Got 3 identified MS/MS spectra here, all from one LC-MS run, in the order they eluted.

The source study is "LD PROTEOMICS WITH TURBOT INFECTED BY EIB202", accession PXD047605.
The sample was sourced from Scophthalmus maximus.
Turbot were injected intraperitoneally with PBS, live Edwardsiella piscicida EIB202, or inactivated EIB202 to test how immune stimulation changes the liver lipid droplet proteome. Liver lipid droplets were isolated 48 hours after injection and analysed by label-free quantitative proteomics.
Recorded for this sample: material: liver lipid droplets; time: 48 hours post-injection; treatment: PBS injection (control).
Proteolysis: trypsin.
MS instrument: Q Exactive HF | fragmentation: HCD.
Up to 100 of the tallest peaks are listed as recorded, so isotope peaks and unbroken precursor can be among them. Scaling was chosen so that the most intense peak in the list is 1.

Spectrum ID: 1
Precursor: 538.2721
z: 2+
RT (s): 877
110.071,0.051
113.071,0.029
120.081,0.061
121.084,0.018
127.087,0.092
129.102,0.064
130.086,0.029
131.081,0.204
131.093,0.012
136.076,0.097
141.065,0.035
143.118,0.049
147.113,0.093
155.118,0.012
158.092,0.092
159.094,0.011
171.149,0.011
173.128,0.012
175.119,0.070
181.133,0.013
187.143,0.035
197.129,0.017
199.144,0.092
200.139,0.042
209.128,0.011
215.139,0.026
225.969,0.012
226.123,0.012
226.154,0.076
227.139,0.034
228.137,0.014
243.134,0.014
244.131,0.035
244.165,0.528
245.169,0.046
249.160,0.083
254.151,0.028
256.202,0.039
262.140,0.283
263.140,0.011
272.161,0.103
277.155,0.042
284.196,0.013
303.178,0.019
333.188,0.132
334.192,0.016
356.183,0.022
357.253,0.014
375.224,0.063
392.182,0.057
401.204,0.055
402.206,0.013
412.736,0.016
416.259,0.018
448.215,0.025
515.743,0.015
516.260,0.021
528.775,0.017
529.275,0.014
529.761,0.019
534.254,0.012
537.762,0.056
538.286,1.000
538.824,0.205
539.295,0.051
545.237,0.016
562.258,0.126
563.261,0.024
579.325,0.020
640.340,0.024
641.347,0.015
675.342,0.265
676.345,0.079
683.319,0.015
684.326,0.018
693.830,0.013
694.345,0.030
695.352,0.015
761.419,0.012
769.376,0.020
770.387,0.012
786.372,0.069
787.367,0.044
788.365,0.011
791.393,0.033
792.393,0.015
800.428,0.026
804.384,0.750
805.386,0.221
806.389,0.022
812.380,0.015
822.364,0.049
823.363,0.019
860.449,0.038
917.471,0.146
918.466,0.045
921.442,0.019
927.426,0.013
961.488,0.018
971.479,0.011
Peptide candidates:
- (+57.02)-TLELNDGTR	good
Matched intensity: 46% | Residues whose order the peaks leave open: G7-T8
Fragment ions: 131.081 a1; 158.092 y1-NH3; 159.094 y1-NH3 M+1; 175.119 y1; 215.139 int(LE-CO); 243.134 int(LE); 244.165 a2; 245.169 a2 M+1; 254.151 b2-H2O; 272.161 b2; 333.188 y3; 334.192 y3 M+1; 401.204 b3; 402.206 b3 M+1; 448.215 y4; 529.761 prec-NH3++; 545.237 y5-NH3; 562.258 y5; 563.261 y5 M+1; 675.342 y6; 676.345 y6 M+1; 786.372 y7-H2O; 804.384 y7; 805.386 y7 M+1; 806.389 y7 M+2; 917.471 y8; 918.466 y8 M+1

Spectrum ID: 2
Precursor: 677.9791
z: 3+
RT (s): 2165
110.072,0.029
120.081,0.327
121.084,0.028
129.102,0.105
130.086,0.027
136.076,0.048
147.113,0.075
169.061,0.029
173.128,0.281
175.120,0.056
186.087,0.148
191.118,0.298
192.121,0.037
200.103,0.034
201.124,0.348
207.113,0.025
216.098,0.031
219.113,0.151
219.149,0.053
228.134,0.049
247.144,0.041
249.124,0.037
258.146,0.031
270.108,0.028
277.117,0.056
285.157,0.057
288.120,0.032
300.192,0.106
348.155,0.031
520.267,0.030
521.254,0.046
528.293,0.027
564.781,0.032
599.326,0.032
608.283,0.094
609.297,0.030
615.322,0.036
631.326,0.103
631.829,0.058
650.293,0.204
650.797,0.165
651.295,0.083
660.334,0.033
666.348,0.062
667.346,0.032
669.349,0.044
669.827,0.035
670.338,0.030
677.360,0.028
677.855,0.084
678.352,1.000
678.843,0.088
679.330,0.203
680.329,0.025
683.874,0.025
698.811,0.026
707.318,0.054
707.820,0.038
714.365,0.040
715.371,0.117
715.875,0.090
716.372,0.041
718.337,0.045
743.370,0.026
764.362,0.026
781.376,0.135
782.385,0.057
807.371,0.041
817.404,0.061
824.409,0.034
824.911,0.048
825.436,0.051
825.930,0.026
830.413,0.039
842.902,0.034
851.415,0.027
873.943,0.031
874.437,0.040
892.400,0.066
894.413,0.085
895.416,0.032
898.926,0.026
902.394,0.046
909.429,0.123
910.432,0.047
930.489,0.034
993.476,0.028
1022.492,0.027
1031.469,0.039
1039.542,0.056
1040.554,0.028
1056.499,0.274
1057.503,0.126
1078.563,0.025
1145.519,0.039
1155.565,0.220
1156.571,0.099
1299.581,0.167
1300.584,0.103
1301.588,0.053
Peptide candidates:
- AFESALNPGNEGMGEHLMK	firm
Matched intensity: 28% | Residues whose order the peaks leave open: A1-F2, S4-L6, E11-M13, G14-E15, H16-M18
Fragment ions: 110.072 imm H; 120.081 imm F; 121.084 imm F M+1; 129.102 y1-H2O; 130.086 y1-NH3; 147.113 y1; 191.118 a2; 192.121 a2 M+1; 219.113 b2; 270.108 int(ESA-H2O); 288.120 int(ESA); 348.155 b3; 528.293 y4; 650.293 y12++; 650.797 y12++ M+1; 651.295 y12++ M+2; 698.811 y13-NH3++; 707.318 y13++; 707.820 y13++ M+1; 714.365 y6; 830.413 b8; 842.902 y16++; 1031.469 y9; 1145.519 y10; 1299.581 y12; 1300.584 y12 M+1; 1301.588 y12 M+2

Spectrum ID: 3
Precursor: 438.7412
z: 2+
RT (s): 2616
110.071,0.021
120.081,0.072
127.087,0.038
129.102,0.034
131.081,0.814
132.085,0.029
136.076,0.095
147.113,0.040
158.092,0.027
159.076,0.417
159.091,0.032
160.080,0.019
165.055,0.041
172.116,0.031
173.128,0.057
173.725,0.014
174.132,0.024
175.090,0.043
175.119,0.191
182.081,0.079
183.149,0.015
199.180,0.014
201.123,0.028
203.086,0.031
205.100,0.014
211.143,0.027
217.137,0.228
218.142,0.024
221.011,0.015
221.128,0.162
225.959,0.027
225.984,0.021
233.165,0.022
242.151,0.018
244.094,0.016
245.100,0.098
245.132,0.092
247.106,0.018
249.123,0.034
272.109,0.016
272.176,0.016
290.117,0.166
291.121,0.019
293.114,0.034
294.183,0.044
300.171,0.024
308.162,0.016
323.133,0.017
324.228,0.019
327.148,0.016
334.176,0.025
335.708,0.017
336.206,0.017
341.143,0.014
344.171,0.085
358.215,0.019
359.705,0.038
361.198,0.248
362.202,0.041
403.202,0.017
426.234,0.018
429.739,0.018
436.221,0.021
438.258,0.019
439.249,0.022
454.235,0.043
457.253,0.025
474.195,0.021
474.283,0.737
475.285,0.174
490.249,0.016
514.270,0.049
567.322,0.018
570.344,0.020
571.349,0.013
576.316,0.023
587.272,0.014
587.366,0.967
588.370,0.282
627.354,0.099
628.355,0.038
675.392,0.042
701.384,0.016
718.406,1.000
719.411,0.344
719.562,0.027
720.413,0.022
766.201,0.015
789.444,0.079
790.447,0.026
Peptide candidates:
- SAMLLWR	firm
Matched intensity: 79% | Residues whose order the peaks leave open: none
Fragment ions: 131.081 a2; 132.085 a2 M+1; 158.092 y1-NH3; 159.076 b2; 159.091 imm W; 160.080 b2 M+1; 175.090 int(AM-CO); 175.119 y1; 203.086 int(AM); 217.137 int(ML-CO); 218.142 int(ML-CO) M+1; 245.132 int(ML); 272.109 b3-H2O; 272.176 int(LW-CO); 290.117 b3; 291.121 b3 M+1; 294.183 y4++; 300.171 int(LW); 344.171 y2-NH3; 358.215 int(MLL); 359.705 y5++; 361.198 y2; 362.202 y2 M+1; 403.202 b4; 429.739 prec-H2O++; 457.253 y3-NH3; 474.283 y3; 475.285 y3 M+1; 570.344 y4-NH3; 571.349 y4-NH3 M+1; 587.366 y4; 588.370 y4 M+1; 701.384 y5-NH3; 718.406 y5; 719.411 y5 M+1; 720.413 y5 M+2; 789.444 y6; 790.447 y6 M+1